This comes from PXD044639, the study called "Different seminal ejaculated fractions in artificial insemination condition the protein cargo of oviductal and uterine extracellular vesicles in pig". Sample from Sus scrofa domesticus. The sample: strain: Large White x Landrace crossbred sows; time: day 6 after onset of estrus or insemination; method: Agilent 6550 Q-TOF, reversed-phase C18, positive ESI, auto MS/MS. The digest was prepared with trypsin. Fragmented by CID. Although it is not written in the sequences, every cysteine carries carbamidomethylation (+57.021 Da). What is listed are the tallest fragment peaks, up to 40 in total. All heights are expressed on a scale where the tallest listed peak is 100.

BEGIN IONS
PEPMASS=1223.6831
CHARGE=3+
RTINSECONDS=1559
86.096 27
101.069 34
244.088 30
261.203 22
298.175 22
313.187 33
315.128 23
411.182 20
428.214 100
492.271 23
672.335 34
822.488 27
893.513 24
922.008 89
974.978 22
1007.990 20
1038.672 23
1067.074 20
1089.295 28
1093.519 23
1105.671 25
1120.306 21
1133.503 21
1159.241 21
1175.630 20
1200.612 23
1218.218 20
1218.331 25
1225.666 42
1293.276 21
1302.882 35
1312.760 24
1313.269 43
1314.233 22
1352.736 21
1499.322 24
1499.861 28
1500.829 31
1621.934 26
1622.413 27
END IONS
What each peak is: 86.096 -> Imm-L/I, 313.187 -> b3, 315.128 -> int(AQD), 411.182 -> b4-NH3, 428.214 -> b4, 672.335 -> b6, 822.488 -> y15^2, 893.513 -> y8, 1105.671 -> y10, 1312.760 -> y24^2, 1313.269 -> y24^2 isotope
Proposed peptides:
#1 LAQDPFPLYPGEVLEKDITPLQVVLPNTALHLK 60%